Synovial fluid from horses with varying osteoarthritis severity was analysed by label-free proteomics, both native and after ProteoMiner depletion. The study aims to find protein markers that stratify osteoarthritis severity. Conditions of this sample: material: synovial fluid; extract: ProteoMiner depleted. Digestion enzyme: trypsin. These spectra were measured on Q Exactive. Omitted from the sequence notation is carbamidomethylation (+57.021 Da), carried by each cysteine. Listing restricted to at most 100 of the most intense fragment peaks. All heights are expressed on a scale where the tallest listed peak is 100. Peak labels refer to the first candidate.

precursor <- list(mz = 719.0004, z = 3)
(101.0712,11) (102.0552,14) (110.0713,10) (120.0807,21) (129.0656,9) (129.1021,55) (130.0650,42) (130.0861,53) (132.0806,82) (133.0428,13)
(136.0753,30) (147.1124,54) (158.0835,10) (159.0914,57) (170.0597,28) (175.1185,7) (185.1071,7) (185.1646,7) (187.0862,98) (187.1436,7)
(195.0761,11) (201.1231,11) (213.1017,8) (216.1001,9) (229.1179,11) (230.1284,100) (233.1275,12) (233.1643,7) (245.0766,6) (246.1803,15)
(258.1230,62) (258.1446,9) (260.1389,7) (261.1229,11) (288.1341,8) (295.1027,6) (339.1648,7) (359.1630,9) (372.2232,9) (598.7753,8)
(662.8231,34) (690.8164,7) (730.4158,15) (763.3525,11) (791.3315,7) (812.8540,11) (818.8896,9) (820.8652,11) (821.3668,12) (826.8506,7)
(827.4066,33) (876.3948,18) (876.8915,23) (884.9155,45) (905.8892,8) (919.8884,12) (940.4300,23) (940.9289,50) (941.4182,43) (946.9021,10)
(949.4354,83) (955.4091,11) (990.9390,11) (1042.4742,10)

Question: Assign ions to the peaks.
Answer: 147.1124: y1; 246.1803: y2; 730.4158: y6; 662.8231: y10(2+); 827.4066: y13(2+); 884.9155: y14(2+); 949.4354: y15(2+); 1042.4742: y16(2+); 258.1230: b2; 791.3315: b12(2+); 919.8884: b14(2+); 955.4091: b15(2+); 129.1021: y1-H2O; 130.0861: y1-NH3; 818.8896: y13-NH3(2+); 876.3948: y14-NH3(2+); 940.4300: y15-H2O(2+); 940.9289: y15-NH3(2+); 946.9021: b15-NH3(2+); 230.1284: a2; 201.1231: int LD-CO; 229.1179: int LD; 245.0766: int ED; 101.0712: Q immonium; 102.0552: E immonium; 133.0428: C(cam) immonium; 136.0753: Y immonium; 159.0914: W immonium; 876.8915: y14-NH3(2+)+i

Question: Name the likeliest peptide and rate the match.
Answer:
* AWEDTLDRYCDREQAVK, 99%